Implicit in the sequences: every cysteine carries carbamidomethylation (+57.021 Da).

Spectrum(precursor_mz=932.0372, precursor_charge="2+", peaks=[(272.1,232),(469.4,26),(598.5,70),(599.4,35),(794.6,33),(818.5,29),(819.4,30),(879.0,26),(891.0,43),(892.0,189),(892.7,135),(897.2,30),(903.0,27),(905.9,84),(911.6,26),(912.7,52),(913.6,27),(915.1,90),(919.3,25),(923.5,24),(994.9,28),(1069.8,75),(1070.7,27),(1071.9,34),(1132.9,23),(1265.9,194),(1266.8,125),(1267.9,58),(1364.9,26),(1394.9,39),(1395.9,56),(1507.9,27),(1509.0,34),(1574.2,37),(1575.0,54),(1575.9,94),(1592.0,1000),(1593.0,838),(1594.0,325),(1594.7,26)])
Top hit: NIKLEPVPLKGSSLDPR (very strong, 99%)
Modified residues: none | Molecular formula: C83H143N23O25 | Precursor mass error: -1.4 ppm | Explained intensity: 65% | Source protein: Protein flightless-1 homolog (Flii, Q9JJ28) | Location: 629-645 | Taxon: Mus musculus | Neutral mass: 1862.060 Da | Stretches of unproven order: N1-I2, P6-V7, P8-K10, G11-D15, P16-R17
Assigned peaks:
1592.0	b15
1593.0	b15 isotope
272.1	y2
1265.9	y12
1266.8	y12 isotope
1069.8	y10
598.5	b5
1575.0	b15-NH3
1394.9	y13
599.4	b5 isotope
794.6	b7
818.5	y15²⁺
1507.9	y14
1070.7	y10 isotope
469.4	b4
1132.9	b10

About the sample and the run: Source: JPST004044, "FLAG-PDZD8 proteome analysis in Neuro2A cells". This sample is of Mus musculus origin. Peptides were generated by digestion with trypsin. The peptides were measured on LTQ Orbitrap. The fragment scans are low resolution (about ±0.5 m/z).